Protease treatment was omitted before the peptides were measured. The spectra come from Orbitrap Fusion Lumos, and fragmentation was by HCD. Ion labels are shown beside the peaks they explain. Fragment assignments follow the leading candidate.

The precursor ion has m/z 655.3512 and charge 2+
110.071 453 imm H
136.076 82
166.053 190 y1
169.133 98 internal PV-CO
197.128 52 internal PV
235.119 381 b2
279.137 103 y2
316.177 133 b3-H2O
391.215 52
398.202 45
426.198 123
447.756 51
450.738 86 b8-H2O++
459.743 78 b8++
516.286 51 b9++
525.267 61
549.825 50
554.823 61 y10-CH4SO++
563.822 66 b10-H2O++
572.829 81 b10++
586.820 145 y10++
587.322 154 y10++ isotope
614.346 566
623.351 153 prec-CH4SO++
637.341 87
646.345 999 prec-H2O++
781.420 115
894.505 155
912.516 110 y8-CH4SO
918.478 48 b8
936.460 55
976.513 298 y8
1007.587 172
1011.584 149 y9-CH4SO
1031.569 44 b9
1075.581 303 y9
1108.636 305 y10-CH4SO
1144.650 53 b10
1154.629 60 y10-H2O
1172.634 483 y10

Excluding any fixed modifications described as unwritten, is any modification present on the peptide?
Yes, it has oxidation on M11.

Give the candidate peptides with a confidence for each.
  HPVAERLDILM(+15.99) - 0.99

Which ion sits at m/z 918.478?
The ion at m/z 918.478 is b8, corresponding to the first 8 residues (HPVAERLD), charge 1+.

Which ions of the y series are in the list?
y1, y2, y8, y9 and y10.

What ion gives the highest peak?
For m/z 646.345, the assignment is prec-H2O++: the whole peptide after loss of water.

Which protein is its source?
RNA polymerase I-specific transcription initiation factor RRN3 (RRN3, Q9NYV6), residues 308 to 318.